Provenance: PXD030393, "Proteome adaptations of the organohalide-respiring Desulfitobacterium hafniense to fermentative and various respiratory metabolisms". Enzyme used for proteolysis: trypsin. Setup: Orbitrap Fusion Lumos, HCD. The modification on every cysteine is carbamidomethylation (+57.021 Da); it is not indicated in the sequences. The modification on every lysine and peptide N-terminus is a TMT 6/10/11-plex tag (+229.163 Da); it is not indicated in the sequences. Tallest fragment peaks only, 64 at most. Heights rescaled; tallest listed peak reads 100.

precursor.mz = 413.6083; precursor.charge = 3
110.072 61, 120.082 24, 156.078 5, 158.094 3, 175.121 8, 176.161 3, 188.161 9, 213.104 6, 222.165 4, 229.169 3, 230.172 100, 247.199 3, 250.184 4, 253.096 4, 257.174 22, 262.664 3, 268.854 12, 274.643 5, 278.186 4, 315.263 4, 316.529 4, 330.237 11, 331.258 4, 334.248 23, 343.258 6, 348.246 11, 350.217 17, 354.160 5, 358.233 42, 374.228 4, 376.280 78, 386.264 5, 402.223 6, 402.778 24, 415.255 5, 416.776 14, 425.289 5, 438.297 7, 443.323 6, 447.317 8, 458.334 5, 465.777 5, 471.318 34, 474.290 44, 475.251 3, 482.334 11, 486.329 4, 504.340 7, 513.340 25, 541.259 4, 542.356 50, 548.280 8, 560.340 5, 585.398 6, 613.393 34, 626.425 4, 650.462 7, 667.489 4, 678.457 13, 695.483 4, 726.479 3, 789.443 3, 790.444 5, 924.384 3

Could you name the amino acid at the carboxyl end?
It is lysine (K).

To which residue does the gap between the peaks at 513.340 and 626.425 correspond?
Peak-to-peak difference 113.085; matches leucine or isoleucine (L/I), residue mass 113.084.

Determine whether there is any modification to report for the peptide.
Nope.

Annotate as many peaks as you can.
y(1) +K 376.280, y(2) +H 513.340, y(2)++ 257.174, y(3) +L 626.425, b(1) +Q 358.233, b(2) +I 471.318, b(3) +A 542.356, b(4) +A 613.393, b(5) +L 726.479, a(1) 330.237, a(2) 443.323, a(4) 585.398, imm(H) 110.072, tag ion 230.172

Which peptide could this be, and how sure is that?
#1 QIAALHK [0.99]

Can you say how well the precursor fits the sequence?
The calculated m/z comes out at 413.6044, for an error of +9.5 ppm.

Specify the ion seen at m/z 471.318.
It is b(2) at m/z 471.318: the first 2 residues (QI), charge 1+.

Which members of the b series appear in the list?
b1, b2, b3, b4 and b5.

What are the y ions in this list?
y1, y2 and y3.